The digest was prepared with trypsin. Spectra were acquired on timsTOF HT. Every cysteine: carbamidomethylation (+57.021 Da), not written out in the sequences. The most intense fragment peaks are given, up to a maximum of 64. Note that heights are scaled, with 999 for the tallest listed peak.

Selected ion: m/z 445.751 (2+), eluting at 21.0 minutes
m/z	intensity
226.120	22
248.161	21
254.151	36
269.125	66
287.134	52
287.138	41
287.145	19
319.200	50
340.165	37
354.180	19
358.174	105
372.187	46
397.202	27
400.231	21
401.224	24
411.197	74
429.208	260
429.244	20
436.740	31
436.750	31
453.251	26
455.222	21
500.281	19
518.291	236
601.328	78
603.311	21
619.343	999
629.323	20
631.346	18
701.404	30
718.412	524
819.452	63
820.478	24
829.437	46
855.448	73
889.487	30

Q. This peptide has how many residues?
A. Number of residues: 9.

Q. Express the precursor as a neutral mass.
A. It comes to 889.487 Da, via (m/z − 1.00728) × 2.

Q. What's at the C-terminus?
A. Lysine, i.e. K.

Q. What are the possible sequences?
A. ATVTAQATK, confident

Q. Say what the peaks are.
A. 248.161 y(2), 319.200 y(3), 518.291 y(5), 619.343 y(6), 718.412 y(7), 819.452 y(8), 429.244 y(4)-18, 500.281 y(5)-18, 601.328 y(6)-18, 401.224 y(8)-18^2, 254.151 b(3)-18, 436.750 p-18^2, 372.187 int(TAQA)

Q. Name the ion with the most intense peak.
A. The identity of the m/z 619.343 peak is y(6): the last 6 residues (TAQATK), charge 1+.

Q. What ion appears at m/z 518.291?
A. Assignment for m/z 518.291: y(5), i.e. the last 5 residues (AQATK), charge 1+.